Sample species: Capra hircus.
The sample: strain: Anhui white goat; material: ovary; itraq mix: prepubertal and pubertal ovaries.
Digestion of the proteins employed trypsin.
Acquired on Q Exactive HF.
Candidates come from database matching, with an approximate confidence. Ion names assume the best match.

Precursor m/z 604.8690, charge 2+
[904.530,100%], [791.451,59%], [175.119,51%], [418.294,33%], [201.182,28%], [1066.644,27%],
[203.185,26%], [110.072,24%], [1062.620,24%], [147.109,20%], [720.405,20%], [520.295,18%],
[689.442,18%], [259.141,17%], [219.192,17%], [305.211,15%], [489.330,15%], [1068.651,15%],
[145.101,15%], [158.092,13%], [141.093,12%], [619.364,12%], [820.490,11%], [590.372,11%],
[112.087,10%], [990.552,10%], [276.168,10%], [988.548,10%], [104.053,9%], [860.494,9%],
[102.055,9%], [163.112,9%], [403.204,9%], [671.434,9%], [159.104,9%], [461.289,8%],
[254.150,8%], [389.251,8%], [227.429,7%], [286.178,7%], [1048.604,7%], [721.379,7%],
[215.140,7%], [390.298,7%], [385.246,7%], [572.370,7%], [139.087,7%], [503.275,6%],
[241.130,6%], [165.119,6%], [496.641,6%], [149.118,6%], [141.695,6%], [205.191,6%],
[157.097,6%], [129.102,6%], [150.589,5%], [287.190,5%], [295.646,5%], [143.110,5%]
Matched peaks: y1 +R (175.119); y2 +T (276.168); y3 +L (389.251); y4 +M (520.295); y5 +V (619.364); y6 +T (720.405); y7 +A (791.451); b1 +[+304.2054]-L (418.294); b2 +A (489.330); b3 +T (590.372); b4 +V (689.442); b5 +M (820.490); y1-NH3 (158.092); y2-NH3 (259.141); y4-NH3 (503.275); b3-H2O (572.370); b4-H2O (671.434); a1 (390.298); Imm-M (104.053); Imm-R-NH3 (112.087); cleaved tag (305.211)
Interpretation: [+304.2054]-LATVMLTR [confident, 99%]
Modifications: an iTRAQ 8-plex tag on the N-terminus
Molecular formula: C46[13C]7H97N14[15N]O14S
Intensity explained: 42%
Backbone bonds with an ion: 7 of 7
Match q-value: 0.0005
Observed mass: 1207.723 Da